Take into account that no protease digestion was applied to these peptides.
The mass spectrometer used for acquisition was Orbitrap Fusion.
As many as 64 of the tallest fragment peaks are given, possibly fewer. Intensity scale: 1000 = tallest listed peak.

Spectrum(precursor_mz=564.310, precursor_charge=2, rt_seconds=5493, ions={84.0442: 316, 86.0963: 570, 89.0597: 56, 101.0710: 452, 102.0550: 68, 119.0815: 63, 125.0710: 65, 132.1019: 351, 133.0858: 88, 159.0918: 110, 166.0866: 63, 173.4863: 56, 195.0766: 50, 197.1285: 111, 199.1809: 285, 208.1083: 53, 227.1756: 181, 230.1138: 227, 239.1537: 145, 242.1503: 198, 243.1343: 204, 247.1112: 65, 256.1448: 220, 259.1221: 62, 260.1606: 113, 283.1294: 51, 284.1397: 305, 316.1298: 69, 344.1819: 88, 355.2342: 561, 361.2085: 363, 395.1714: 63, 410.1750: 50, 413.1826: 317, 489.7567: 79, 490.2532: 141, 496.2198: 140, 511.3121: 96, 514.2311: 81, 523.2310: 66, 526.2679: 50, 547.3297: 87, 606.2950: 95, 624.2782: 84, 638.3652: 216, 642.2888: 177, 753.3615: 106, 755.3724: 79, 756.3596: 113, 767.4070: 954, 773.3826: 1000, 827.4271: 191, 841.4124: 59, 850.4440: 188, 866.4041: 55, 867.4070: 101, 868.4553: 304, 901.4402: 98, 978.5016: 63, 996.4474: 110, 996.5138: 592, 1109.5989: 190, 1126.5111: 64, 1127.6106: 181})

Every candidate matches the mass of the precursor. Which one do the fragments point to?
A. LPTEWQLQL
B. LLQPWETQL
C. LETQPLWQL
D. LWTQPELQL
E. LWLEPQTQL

B, i.e. LLQPWETQL.

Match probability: 99%
What each peak is: 84.0442 is immonium E-H2O, 86.0963 is immonium L/I, 101.0710 is immonium Q, 102.0550 is immonium E, 132.1019 is y1, 159.0918 is immonium W, 199.1809 is a2, 227.1756 is b2, 230.1138 is int. TQ, 242.1503 is y2-H2O, 243.1343 is y2-NH3, 256.1448 is int. PW-CO, 260.1606 is y2, 284.1397 is int. PW, 316.1298 is int. WE, 344.1819 is y3-NH3, 355.2342 is b3, 361.2085 is y3, 395.1714 is int. PWE-H2O, 413.1826 is int. PWE, 490.2532 is y4, 514.2311 is int. PWET, 638.3652 is b5, 642.2888 is int. PWETQ, 755.3724 is y6-H2O, 756.3596 is y6-NH3, 767.4070 is b6, 773.3826 is y6, 850.4440 is b7-H2O, 868.4553 is b7, 901.4402 is y7, 978.5016 is b8-H2O, 996.5138 is b8, 1127.6106 is precursor
Probably mixed in: VM[Oxidation]YPVFNEL/2 at m/z 564.28, with 247.1112 is b2, 410.1750 is b3, 606.2950 is b5, 753.3615 is b6, 867.4070 is b7, 996.4474 is b8